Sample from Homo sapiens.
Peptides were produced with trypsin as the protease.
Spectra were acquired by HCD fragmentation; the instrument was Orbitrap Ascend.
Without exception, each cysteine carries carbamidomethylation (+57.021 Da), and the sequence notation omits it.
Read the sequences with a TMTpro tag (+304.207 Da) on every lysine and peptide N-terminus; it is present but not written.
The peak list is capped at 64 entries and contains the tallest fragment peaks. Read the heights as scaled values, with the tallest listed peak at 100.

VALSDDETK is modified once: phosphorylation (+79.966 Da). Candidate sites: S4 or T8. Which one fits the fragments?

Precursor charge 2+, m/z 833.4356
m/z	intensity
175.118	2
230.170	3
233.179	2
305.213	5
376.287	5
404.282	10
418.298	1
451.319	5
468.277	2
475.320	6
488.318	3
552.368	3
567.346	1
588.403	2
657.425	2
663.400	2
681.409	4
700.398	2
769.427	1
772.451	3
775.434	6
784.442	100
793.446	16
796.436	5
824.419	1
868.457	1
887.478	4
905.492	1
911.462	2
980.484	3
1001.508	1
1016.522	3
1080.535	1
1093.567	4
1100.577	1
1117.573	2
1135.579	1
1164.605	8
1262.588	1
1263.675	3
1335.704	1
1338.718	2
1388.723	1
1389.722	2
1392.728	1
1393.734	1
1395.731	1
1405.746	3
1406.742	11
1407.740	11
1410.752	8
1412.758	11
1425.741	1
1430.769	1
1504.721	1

Site: S4. Peptide: VALS[+79.9663]DDETK. Looking at y2 at 552.368, y3 at 681.409 and y4 at 796.436, the match is with S4, not with T8.

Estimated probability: 99%
Annotation: [(451.319, "y1"), (552.368, "y2"), (681.409, "y3"), (796.436, "y4"), (911.462, "y5"), (1262.588, "y8"), (404.282, "b1"), (475.320, "b2"), (588.403, "b3"), (663.400, "y3-H2O"), (980.484, "y6-H3PO4"), (1093.567, "y7-H3PO4"), (1164.605, "y8-H3PO4"), (657.425, "b4-H3PO4"), (772.451, "b5-H3PO4"), (887.478, "b6-H3PO4"), (1016.522, "b7-H3PO4"), (1117.573, "b8-H3PO4"), (376.287, "a1"), (784.442, "p-H3PO4^2+"), (824.419, "p-H2O^2+"), (305.213, "whole tag")]